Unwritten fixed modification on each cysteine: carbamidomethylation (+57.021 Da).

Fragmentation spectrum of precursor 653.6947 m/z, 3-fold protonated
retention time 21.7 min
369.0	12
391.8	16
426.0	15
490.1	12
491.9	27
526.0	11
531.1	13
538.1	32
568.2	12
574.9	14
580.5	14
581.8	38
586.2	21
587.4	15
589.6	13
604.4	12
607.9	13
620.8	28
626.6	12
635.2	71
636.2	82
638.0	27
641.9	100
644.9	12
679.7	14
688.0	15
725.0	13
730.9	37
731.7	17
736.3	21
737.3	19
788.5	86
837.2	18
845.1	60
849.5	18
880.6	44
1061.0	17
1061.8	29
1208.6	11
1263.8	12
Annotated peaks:
y4	580.5
y6 +GV	736.3
y6^2	369.0
y7 +I	849.5
y13^2	730.9
y14^2 +D	788.5
y14^3	526.0
y15^2 +I	845.1
y16^2 +A	880.6
b6	586.2
b6-18	568.2
Candidates, best first:
1. QAAIDSGKEPIIGVNKYR (0.99)
Mods: none; Elemental formula: C86H143N25O27; Calculated mass: 1958.0585 Da; Precursor error: +1.9 ppm; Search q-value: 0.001; Protein: methylmalonyl-CoA mutase (Amuc_1983, B2UNS8); Species: Akkermansia muciniphila; Observed mass: 1958.062 Da

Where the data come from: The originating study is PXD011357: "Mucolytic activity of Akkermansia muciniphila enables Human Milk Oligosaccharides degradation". organism=Akkermansia muciniphila ATCC BAA-835. Sample conditions: strain: Muc T (ATCC BAA-835); material: cells; genotype: wild type; medium: basal medium with 0.5% purified mucin; time: 15 h. The proteins underwent trypsin digestion. The measurements used LTQ Orbitrap as the mass spectrometer and CID for fragmentation. Low-resolution MS/MS; allow 0.5 m/z on fragment masses.